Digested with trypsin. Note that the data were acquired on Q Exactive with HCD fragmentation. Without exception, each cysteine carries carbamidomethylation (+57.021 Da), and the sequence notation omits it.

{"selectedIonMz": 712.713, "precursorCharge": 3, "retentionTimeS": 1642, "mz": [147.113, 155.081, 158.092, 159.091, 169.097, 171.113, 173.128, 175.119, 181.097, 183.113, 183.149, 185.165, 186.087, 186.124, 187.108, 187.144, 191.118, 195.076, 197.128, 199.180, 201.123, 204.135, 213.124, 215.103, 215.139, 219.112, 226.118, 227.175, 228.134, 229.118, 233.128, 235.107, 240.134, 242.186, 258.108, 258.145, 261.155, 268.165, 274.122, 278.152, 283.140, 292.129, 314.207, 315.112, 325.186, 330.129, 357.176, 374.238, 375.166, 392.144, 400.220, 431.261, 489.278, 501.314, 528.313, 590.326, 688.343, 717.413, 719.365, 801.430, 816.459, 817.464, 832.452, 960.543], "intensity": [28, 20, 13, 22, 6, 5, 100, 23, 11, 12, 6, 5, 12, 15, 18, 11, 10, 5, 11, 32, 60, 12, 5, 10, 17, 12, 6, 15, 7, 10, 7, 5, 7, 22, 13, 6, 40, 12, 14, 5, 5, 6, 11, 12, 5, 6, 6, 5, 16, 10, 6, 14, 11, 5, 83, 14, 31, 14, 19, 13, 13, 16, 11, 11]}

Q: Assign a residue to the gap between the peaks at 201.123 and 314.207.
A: For a gap of 113.084, the match is leucine or isoleucine (L/I), with residue mass 113.084.

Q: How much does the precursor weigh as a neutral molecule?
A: Applying (m/z − 1.00728) × 3 yields 2135.117 Da.

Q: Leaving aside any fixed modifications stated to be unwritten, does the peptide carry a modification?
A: No modification to report.

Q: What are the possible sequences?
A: SLLKPYNYQEVICPGIGGK - 99%

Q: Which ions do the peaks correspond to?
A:
ion	m/z
y1	147.113
int PG	155.081
int GI	171.113
a2	173.128
b2-H2O	183.113
y2-H2O	186.124
y2-NH3	187.108
int LL-CO	199.180
b2	201.123
y2	204.135
int LL	227.175
int GIG	228.134
int EV	229.118
int LK	242.186
int QE	258.108
y3	261.155
int PGI	268.165
int IC	274.122
int YQ	292.129
b3	314.207
int CPG	315.112
int PGIG	325.186
int QEV	357.176
y4	374.238
int PYN	375.166
b7-NH3++	400.220
y5	431.261
y6	528.313
y7	688.343
y8	801.430
b7	816.459

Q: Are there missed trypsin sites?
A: None were missed.

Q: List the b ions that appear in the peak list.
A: b2, b3 and b7.

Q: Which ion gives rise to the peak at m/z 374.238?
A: At m/z 374.238 the ion is y4, which denotes the last 4 residues (IGGK), charge 1+.